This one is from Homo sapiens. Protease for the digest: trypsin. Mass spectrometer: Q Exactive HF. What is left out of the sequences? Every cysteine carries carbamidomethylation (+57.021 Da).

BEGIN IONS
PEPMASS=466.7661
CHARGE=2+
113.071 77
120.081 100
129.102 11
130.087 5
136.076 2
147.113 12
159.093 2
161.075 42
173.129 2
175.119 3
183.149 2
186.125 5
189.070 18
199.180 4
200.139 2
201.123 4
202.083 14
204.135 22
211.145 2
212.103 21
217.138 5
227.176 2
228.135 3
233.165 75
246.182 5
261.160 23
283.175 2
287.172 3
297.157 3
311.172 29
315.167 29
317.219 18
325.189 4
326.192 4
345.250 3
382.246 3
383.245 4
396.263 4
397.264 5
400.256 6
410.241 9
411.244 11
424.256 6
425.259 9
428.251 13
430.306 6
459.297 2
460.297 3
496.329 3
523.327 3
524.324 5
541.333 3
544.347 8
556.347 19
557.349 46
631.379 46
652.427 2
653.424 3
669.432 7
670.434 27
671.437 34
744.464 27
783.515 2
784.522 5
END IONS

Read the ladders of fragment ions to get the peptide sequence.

A neutral mass of 931.518 Da follows from the precursor at m/z 466.7661 with charge 2+.

Reading from the C-terminal end, the y series starts at water plus a proton (19.018):
y1 147.113: +128.095 = K
y2 204.135: +57.022 = G
y3 317.219: +113.084 = L/I
y4 430.306: +113.087 = L/I
y5 544.347: +114.041 = N
y6 631.379: +87.032 = S
y7 744.464: +113.085 = L/I
What remains between the final y ion and the whole peptide (MH+)? 188.06 = a gap that could be G + M, or S + T

What the steps support is [gap 188.06]LSNLLGK; they leave the rest open. L is written for L/I.

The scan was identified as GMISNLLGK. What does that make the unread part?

188.06 Da is GM, whose residues add up to 188.062.
The whole peptide comes to 931.516 Da, against 931.518 measured.

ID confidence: secure
Explained peaks: 631.379 = y6; 161.075 = a2; 315.167 = internal ISN; 744.464 = y7; 204.135 = y2; 189.070 = b2; 317.219 = y3; 428.251 = internal ISNL; 147.113 = y1; 129.102 = y1-18; 544.347 = y5; 430.306 = y4; 130.087 = y1-17; 186.125 = y2-18; 297.157 = internal ISN-18